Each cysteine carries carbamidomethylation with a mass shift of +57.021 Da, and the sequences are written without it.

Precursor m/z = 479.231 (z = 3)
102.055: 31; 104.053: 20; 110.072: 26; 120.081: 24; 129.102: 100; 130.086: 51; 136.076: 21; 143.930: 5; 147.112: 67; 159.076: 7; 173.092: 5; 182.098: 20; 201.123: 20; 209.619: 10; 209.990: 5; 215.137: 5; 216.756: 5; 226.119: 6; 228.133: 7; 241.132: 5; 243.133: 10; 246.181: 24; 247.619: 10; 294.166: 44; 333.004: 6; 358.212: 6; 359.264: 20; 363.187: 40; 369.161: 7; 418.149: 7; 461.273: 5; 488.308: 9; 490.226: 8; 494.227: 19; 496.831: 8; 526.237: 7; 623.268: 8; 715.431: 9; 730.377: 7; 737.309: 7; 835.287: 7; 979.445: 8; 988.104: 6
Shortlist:
- RHS(+79.97)MENLELVK | 99%
Modifications: phosphorylation on S3 | Calculated monoisotopic mass: 1434.6691 Da | Explained intensity: 78% | Bonds covered: 7 of 10 | Precursor neutral mass: 1434.671 Da | Order not fixed by the main ion series: R1-H2, S3-E5
Annotation:
m/z 102.055: imm E
m/z 104.053: imm M
m/z 110.072: imm H
m/z 129.102: y1-H2O
m/z 130.086: y1-NH3
m/z 147.112: y1
m/z 182.098: b3-H3PO4++
m/z 215.137: internal-LE-CO
m/z 228.133: internal-NL
m/z 243.133: internal-LE
m/z 246.181: y2
m/z 247.619: b4-H3PO4++
m/z 294.166: b2
m/z 359.264: y3
m/z 363.187: b3-H3PO4
m/z 369.161: b6-H3PO4++
m/z 418.149: b6++
m/z 488.308: y4
m/z 490.226: b8-H3PO4++
m/z 494.227: b4-H3PO4
m/z 623.268: b5-H3PO4
m/z 715.431: y6
m/z 737.309: b6-H3PO4
m/z 835.287: b6
m/z 979.445: b8-H3PO4

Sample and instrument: The sample is from Xenopus tropicalis. The sample: material: whole embryo lysate, soluble fraction; genotype: wild type; treatment: uninjected control; time: stage 12. The spectra were recorded on LTQ Orbitrap Elite.